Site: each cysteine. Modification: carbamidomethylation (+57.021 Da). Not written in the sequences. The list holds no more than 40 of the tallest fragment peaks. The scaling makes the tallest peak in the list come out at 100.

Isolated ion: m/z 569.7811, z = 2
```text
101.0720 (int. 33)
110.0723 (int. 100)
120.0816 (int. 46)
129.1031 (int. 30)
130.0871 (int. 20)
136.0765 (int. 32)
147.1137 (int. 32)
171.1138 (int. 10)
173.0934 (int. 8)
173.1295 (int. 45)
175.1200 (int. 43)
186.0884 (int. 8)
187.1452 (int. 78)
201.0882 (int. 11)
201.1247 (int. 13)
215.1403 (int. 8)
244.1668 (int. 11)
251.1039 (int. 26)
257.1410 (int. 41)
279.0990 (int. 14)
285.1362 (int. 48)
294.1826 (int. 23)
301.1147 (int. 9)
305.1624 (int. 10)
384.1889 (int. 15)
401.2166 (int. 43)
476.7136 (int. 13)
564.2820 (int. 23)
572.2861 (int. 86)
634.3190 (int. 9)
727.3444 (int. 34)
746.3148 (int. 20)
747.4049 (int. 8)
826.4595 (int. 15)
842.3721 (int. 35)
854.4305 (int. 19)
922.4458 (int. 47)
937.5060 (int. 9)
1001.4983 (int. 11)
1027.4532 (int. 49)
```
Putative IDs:
- HFTGSTDVFK, 99%
Modifications: none
Chemical formula: C52H75N13O16
Mass error: +1.9 ppm
From protein: Multifunctional fusion protein (PUT2, Q5AK46)
Residues: 310-319
Protein's organism: Candida albicans
Measured neutral mass: 1137.548 Da
Cleavage: one end was not made by the enzyme
Annotation:
```text
101.0720 (int. 33) = unknown
110.0723 (int. 100) = imm(H)
120.0816 (int. 46) = imm(F)
129.1031 (int. 30) = y1-H2O+
130.0871 (int. 20) = y1-NH3+
136.0765 (int. 32) = unknown
147.1137 (int. 32) = y1+
171.1138 (int. 10) = unknown
173.0934 (int. 8) = unknown
173.1295 (int. 45) = unknown
175.1200 (int. 43) = unknown
186.0884 (int. 8) = unknown
187.1452 (int. 78) = unknown
201.0882 (int. 11) = unknown
201.1247 (int. 13) = unknown
215.1403 (int. 8) = unknown
244.1668 (int. 11) = unknown
251.1039 (int. 26) = unknown
257.1410 (int. 41) = a2+
279.0990 (int. 14) = unknown
285.1362 (int. 48) = b2+
294.1826 (int. 23) = y2+
301.1147 (int. 9) = unknown
305.1624 (int. 10) = unknown
384.1889 (int. 15) = unknown
401.2166 (int. 43) = unknown
476.7136 (int. 13) = unknown
564.2820 (int. 23) = unknown
572.2861 (int. 86) = unknown
634.3190 (int. 9) = unknown
727.3444 (int. 34) = unknown
746.3148 (int. 20) = b7+
747.4049 (int. 8) = unknown
826.4595 (int. 15) = unknown
842.3721 (int. 35) = unknown
854.4305 (int. 19) = y8+
922.4458 (int. 47) = unknown
937.5060 (int. 9) = unknown
1001.4983 (int. 11) = y9+
1027.4532 (int. 49) = unknown
```

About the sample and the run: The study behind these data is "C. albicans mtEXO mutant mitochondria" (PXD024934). The sample was prepared from Candida albicans. Recorded for this sample: material: isolated mitochondria; extract: FASP trypsin digest. Proteolysis: trypsin. Precursors were fragmented using HCD; instrument: LTQ Orbitrap Elite.